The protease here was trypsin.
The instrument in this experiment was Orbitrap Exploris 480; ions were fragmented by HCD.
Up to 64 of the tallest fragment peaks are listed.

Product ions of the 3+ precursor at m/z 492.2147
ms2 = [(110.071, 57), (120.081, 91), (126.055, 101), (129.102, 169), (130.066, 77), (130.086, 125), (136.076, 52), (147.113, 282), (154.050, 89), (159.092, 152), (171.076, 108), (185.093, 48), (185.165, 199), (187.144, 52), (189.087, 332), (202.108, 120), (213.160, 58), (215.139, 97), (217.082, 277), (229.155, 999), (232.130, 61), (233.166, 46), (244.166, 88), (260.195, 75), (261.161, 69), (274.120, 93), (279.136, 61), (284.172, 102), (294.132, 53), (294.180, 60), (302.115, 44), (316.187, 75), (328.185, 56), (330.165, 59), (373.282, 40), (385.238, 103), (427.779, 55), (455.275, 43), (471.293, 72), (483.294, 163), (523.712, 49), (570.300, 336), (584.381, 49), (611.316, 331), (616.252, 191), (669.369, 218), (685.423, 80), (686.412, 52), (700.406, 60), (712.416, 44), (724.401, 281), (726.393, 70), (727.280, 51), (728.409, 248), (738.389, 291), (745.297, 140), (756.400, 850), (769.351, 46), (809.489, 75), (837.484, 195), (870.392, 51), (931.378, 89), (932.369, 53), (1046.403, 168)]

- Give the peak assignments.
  [(147.11, "y1 +K"), (284.17, "y2 +H"), (616.25, "y5 +GC[Carbamidomethyl]D"), (745.30, "y6 +E"), (931.38, "y7 +W"), (1046.40, "y8 +D"), (217.08, "b2 +SE"), (330.17, "b3 +L"), (129.10, "y1-H2O"), (130.09, "y1-NH3"), (727.28, "y6-H2O"), (189.09, "a2"), (328.19, "int LVD"), (110.07, "immonium H"), (159.09, "immonium W")]

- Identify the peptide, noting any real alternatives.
  SELVDWEGC[Carbamidomethyl]DHK, probability 99%

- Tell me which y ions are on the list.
  y1, y2, y5, y6, y7 and y8.

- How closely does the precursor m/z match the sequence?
  Calc. m/z 492.2138, error +1.9 ppm.

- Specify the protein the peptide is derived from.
  Nucleoside diphosphate kinase (nme4, A0AB40E4T4), residues 177 to 188.

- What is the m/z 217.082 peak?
  The ion at m/z 217.082 is b2, corresponding to the first 2 residues (SE), charge 1+.